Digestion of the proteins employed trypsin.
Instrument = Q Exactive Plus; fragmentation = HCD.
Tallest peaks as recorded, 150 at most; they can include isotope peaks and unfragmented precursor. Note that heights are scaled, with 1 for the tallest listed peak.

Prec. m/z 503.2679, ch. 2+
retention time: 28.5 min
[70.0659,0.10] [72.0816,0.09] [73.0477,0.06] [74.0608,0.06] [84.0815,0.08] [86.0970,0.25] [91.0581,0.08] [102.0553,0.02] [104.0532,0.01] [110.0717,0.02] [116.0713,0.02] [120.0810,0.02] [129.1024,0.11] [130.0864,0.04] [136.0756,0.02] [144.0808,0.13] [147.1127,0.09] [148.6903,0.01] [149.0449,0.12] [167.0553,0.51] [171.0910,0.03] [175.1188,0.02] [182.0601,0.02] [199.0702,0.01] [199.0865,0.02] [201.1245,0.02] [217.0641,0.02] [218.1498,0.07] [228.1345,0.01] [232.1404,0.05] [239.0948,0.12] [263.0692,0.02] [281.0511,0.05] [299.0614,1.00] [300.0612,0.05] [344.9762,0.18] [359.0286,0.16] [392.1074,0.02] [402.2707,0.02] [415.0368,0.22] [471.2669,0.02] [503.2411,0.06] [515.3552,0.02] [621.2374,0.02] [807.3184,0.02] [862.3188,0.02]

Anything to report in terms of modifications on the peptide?
Yes. What should be reported: oxidation on M1.

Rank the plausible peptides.
  M(ox)DEVIAIAK - 99%

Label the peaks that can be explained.
y1 147.1127
y2 218.1498
y4 402.2707
y5 515.3552
b2 263.0692
b3 392.1074
y1-H2O 129.1024
y1-NH3 130.0864
y2-NH3 201.1245
b2-CH4SO 199.0702
precursor-CH4SO++ 471.2669
Imm-V 72.0816
Imm-K-NH3 84.0815
Imm-L/I 86.0970
Imm-E 102.0553
Imm-M 104.0532

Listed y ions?
y1, y2, y4 and y5.

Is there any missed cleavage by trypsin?
Missed sites: 0.

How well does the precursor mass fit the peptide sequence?
We calculate m/z 503.2679, so the error is 0.0 ppm.

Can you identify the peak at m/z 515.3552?
m/z 515.3552: y5, the last 5 residues (IAIAK), charge 1+.